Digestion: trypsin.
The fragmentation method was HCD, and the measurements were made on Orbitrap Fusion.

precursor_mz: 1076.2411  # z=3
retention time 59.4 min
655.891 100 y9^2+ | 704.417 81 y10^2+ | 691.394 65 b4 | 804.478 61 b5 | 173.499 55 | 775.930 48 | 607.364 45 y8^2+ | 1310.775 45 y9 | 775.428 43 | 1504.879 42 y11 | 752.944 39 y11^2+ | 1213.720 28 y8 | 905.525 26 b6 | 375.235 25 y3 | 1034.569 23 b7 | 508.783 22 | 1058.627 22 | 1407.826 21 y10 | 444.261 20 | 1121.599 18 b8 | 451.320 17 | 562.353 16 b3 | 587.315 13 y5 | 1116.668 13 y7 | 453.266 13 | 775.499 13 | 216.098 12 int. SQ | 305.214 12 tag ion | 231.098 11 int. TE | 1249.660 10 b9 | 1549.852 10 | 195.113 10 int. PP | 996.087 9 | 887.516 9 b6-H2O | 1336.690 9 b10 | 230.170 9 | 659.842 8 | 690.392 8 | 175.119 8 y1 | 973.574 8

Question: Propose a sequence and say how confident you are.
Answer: [TMTpro]-GSLEITESQSADAEPPPPPK[TMTpro]PDLSR
Confidence: 0.99

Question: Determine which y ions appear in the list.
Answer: y1, y3, y5, y7, y8, y9, y10 and y11.

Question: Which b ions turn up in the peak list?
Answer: b3, b4, b5, b6, b7, b8, b9 and b10.

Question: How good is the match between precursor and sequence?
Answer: Compared with the calculated m/z (1076.2411), the error amounts to 0.0 ppm.